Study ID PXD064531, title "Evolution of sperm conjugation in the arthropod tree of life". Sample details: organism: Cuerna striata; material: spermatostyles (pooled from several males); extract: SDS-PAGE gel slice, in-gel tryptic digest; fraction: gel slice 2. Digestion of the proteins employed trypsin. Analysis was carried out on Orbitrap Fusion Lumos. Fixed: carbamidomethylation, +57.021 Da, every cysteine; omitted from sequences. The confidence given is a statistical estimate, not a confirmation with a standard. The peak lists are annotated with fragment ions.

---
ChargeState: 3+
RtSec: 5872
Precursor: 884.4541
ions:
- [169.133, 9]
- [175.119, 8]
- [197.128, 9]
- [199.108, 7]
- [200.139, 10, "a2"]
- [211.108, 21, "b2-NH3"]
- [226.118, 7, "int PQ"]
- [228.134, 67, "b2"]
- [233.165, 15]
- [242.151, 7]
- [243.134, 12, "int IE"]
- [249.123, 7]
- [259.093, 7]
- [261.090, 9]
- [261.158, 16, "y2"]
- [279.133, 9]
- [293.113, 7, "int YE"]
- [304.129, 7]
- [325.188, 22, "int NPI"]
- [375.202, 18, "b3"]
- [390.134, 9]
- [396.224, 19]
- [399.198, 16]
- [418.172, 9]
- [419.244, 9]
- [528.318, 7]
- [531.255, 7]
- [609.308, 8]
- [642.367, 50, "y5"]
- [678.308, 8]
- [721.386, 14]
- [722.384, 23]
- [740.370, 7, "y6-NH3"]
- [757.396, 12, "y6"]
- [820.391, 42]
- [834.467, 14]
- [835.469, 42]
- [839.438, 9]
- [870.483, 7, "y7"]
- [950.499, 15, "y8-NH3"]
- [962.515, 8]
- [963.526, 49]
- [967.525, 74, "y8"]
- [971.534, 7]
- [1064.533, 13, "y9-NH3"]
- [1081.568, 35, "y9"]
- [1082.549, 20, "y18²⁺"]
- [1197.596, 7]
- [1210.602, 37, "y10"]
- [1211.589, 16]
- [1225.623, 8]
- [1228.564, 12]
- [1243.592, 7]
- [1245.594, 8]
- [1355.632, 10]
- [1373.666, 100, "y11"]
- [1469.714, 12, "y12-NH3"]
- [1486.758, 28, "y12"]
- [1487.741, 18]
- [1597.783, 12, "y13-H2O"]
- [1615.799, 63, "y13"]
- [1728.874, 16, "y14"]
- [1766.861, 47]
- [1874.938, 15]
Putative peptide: VQFLNSSFIEIYENPIDRPQNK
Confidence: firm, 99%
Competing matches: none close
Elemental formula: C120H183N31O37
Calculated monoisotopic mass: 2650.3391 Da
Precursor mass error: +0.5 ppm
Share of listed intensity explained: 56%
Bonds covered: 14 of 21
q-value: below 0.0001